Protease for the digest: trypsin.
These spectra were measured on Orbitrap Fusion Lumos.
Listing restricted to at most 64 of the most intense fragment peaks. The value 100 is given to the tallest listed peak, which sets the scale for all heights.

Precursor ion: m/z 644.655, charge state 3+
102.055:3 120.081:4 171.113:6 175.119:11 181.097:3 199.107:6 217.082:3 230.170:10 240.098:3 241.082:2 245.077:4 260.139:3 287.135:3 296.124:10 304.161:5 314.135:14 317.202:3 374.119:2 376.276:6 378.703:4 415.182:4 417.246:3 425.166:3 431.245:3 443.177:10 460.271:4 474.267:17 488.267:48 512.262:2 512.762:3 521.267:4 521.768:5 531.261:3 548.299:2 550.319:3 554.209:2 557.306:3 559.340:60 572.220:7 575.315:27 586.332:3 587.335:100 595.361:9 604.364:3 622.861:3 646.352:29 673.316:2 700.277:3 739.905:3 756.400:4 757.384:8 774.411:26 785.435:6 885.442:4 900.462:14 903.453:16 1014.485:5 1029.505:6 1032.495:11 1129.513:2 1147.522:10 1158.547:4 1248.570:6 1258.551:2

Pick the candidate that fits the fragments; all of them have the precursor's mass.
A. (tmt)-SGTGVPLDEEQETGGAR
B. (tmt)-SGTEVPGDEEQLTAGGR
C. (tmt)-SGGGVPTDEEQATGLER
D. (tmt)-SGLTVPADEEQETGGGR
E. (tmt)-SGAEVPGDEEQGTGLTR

The answer is C.

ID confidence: 0.99
Peak annotations: 175.12 is y1, 304.16 is y2, 417.25 is y3, 474.27 is y4, 575.32 is y5, 646.35 is y6, 774.41 is y7, 903.45 is y8, 1032.50 is y9, 1147.52 is y10, 1248.57 is y11, 673.32 is y12++, 317.20 is b1, 431.25 is b3, 488.27 is b4, 587.34 is b5, 785.44 is b7, 900.46 is b8, 1029.51 is b9, 1158.55 is b10, 287.14 is y2-NH3, 557.31 is y5-H2O, 756.40 is y7-H2O, 757.38 is y7-NH3, 378.70 is y7-H2O++, 885.44 is y8-H2O, 1014.49 is y9-H2O, 1129.51 is y10-H2O, 460.27 is a4, 559.34 is a5, 171.11 is GL internal, 181.10 is PT-H2O internal, 199.11 is PT internal, 217.08 is TD internal, 245.08 is DE internal, 296.12 is PTD-H2O internal, 314.14 is PTD internal, 374.12 is DEE internal, 443.18 is PTDE internal, 572.22 is PTDEE internal, 700.28 is PTDEEQ internal, 102.06 is imm. E, 230.17 is cleaved tag